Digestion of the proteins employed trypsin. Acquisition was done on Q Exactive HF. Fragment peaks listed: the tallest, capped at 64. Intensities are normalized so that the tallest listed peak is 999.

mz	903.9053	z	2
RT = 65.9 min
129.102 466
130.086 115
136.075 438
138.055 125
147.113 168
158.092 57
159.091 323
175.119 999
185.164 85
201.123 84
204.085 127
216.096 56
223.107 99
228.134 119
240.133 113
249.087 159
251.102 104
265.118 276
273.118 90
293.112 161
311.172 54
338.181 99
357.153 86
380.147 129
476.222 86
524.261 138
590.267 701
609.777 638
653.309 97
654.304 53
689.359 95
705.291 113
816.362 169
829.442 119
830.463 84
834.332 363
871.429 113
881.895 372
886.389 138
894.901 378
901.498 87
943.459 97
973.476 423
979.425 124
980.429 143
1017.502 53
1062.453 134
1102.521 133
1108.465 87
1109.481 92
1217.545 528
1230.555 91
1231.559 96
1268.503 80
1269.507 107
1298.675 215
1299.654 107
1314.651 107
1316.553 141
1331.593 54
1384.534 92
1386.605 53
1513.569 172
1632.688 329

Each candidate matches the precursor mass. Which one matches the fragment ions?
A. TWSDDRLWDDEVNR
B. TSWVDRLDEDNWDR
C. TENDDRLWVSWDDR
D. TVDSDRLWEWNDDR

Best fit: B
The matched b and y ions number 2 for A, 12 for B, 2 for C and 7 for D.

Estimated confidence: 0.99
Interpreted peaks:
| m/z | ion |
|---|---|
| 175.119 | y1 |
| 476.222 | y3 |
| 590.267 | y4 |
| 705.291 | y5 |
| 834.332 | y6 |
| 1062.453 | y8 |
| 609.777 | y9^2+ |
| 973.476 | b8 |
| 1102.521 | b9 |
| 1217.545 | b10 |
| 1331.593 | b11 |
| 1632.688 | b13 |
| 158.092 | y1-NH3 |
| 273.118 | y2-NH3 |
| 1316.553 | y10-NH3 |
| 357.153 | b3-H2O |
| 894.901 | precursor-H2O^2+ |
| 159.091 | imm. W |